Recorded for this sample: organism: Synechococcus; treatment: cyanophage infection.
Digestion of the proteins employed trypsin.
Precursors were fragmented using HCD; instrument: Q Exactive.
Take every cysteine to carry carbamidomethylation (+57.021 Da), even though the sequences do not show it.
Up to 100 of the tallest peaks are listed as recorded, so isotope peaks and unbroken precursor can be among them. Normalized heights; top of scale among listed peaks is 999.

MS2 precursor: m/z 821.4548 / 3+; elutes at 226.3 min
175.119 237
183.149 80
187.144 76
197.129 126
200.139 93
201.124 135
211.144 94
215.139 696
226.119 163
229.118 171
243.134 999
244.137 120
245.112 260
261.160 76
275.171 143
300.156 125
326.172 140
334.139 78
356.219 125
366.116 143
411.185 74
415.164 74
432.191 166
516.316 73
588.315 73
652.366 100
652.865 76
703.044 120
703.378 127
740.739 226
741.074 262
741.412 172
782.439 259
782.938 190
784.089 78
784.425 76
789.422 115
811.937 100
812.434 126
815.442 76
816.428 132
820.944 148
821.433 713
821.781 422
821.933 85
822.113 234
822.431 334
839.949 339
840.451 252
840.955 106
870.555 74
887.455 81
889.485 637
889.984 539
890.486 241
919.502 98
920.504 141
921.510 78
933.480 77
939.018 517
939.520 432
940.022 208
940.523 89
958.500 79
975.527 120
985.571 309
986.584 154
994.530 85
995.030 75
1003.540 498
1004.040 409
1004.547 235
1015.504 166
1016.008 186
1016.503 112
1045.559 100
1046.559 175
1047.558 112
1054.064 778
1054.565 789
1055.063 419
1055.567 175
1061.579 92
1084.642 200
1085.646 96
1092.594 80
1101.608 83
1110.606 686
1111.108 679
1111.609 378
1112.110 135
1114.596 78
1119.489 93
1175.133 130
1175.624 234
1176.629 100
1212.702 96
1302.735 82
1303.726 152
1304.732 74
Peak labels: 200.139 = y2-H2O+, 201.124 = y2-NH3+, 215.139 = a2+, 229.118 = internal EV, 243.134 = b2+, 244.137 = b2+ iso1, 261.160 = internal FL, 275.171 = y3+, 356.219 = b3+, 588.315 = y11++, 652.366 = y12++, 652.865 = y12++ iso1, 703.044 = y19+++, 703.378 = y19+++ iso1, 740.739 = y20+++, 741.074 = y20+++ iso1, 741.412 = y20+++ iso2, 782.439 = y14++, 782.938 = y14++ iso1, 815.442 = precursor-H2O+++, 839.949 = y15++, 840.451 = y15++ iso1, 840.955 = y15++ iso2, 889.485 = y16++, 889.984 = y16++ iso1, 890.486 = y16++ iso2, 939.018 = y17++, 939.520 = y17++ iso1, 940.022 = y17++ iso2, 940.523 = y17++ iso3, 994.530 = y18-H2O++, 995.030 = y18-H2O++ iso1, 1003.540 = y18++, 1004.040 = y18++ iso1, 1004.547 = y18++ iso2, 1045.559 = y19-NH3++, 1046.559 = b9+, 1047.558 = b9+ iso1, 1054.064 = y19++, 1054.565 = y19++ iso1, 1055.063 = y19++ iso2, 1055.567 = y19++ iso3, 1061.579 = y10+, 1101.608 = y20-H2O++, 1110.606 = y20++, 1111.108 = y20++ iso1, 1111.609 = y20++ iso2, 1112.110 = y20++ iso3, 1114.596 = b20-NH3++, 1175.133 = y21++, 1175.624 = y11+, 1176.629 = y11+ iso1, 1303.726 = y12+, 1304.732 = y12+ iso1
Peptide: LELTEVVDFLKNPDRFTAVGAK, probability 90%
Mods: none
Calculated monoisotopic mass: 2461.3217 Da
Precursor error: +8.5 ppm
Observed mass: 2461.343 Da
Order not shown by the fragments: P13-V19, G20-K22